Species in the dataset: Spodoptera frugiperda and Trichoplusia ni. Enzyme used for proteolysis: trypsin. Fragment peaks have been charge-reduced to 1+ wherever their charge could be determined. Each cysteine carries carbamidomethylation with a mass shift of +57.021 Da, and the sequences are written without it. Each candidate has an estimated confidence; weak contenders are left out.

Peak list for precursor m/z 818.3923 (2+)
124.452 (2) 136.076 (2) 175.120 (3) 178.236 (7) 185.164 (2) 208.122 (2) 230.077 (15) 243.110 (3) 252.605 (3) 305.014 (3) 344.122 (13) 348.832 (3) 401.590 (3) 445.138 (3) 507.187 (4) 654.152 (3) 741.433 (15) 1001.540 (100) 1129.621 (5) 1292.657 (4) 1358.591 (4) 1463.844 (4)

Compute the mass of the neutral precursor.
The neutral mass is 1634.770 Da, from (m/z − 1.00728) × 2.

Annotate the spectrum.
175.120,y1 +R
741.433,y6
1001.540,y8 +PY
1129.621,y9 +Q
1292.657,y10 +Y
230.077,b2 +DN
344.122,b3 +N
507.187,b4 +Y
136.076,Imm-Y

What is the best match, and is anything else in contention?
DNNYQPYPLEQVR
P(correct): 99%

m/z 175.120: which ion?
That peak, m/z 175.120, is y1: the last residue (R), charge 1+.